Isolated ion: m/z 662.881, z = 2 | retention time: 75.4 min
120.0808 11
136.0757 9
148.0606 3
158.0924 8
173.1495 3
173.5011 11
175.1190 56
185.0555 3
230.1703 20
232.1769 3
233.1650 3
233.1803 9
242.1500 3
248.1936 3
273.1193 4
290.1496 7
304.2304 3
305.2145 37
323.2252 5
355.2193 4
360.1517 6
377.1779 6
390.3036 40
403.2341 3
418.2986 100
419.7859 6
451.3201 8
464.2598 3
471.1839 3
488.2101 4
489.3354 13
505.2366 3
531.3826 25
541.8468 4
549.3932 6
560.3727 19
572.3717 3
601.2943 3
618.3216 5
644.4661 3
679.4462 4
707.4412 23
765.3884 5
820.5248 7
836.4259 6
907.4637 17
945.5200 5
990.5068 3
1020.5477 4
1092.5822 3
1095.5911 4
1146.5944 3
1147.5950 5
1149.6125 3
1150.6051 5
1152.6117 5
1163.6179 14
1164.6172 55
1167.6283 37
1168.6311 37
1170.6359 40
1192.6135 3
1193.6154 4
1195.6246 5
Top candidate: [+304.2071]-IAAFLQSDR
P(correct): 0.99
Modified residues: a TMTpro tag on the N-terminus
Molecular formula: C53[13C]7H98N14[15N]2O17
Calculated mass: 1323.7471 Da
Explained intensity: 51%
Bonds covered: 8 of 8
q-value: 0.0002
Precursor neutral mass: 1323.747 Da
Assigned peaks:
m/z 120.0808: Imm-F
m/z 158.0924: y_1-NH3
m/z 175.1190: y_1
m/z 242.1500: internal LQ
m/z 273.1193: y_2-NH3
m/z 290.1496: y_2
m/z 305.2145: cleaved tag
m/z 360.1517: y_3-NH3
m/z 377.1779: y_3
m/z 390.3036: a_1
m/z 403.2341: internal AAFL
m/z 418.2986: b_1
m/z 488.2101: y_4-NH3
m/z 489.3354: b_2
m/z 505.2366: y_4
m/z 560.3727: b_3
m/z 601.2943: y_5-NH3
m/z 618.3216: y_5
m/z 679.4462: a_4
m/z 707.4412: b_4
m/z 765.3884: y_6
m/z 820.5248: b_5
m/z 836.4259: y_7
m/z 907.4637: y_8

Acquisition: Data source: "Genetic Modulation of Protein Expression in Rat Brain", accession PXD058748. Sample species: Rattus norvegicus. Sample details: material: whole brain. The digest was prepared with trypsin. MS/MS on Orbitrap Fusion, fragmentation by HCD.